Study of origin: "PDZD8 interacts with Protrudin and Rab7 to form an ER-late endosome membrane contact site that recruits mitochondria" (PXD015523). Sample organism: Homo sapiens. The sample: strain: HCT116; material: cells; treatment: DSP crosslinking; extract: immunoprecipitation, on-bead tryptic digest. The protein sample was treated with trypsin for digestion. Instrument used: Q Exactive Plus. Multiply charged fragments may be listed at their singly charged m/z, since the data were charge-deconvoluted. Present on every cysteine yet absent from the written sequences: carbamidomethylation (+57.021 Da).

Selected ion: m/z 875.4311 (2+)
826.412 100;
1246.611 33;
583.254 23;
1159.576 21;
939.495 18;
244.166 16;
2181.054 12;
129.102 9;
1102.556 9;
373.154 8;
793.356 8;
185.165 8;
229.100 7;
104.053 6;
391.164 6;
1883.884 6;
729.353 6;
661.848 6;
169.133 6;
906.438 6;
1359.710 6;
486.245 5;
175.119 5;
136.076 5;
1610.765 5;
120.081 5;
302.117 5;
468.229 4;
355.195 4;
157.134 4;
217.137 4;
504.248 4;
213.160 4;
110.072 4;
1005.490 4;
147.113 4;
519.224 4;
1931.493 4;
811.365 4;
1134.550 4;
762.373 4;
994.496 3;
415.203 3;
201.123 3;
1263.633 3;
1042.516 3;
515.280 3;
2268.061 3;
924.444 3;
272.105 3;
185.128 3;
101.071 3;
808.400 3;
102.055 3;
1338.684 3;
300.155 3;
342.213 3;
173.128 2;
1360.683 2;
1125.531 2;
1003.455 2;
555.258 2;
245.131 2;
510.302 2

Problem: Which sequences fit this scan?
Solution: ASMTLSGYLPPLCDPK
Confidence: 99%
Other possibilities: none in contention

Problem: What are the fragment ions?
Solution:
y1 +K 147.113
y2 +P 244.166
y4 +CD 519.224
y6 +PL 729.353
y7 +P 826.412
y8 +L 939.495
y9 +Y 1102.556
y10 +G 1159.576
y11 +S 1246.611
y12 +L 1359.710
b4 391.164
b5 +L 504.248
b8 +SGY 811.365
b9 +L 924.444
y1-H2O 129.102
y7-H2O 808.400
b3-H2O 272.105
b4-H2O 373.154
b8-H2O 793.356
b9-H2O 906.438
internal-LS-CO 173.128
internal-LS 201.123
internal-PPLC 468.229
internal-PPLCD 583.254
imm M 104.053
imm Y 136.076

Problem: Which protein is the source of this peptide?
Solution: Patatin-like phospholipase domain-containing protein 6 (PNPLA6, Q8IY17), residues 1112 to 1127.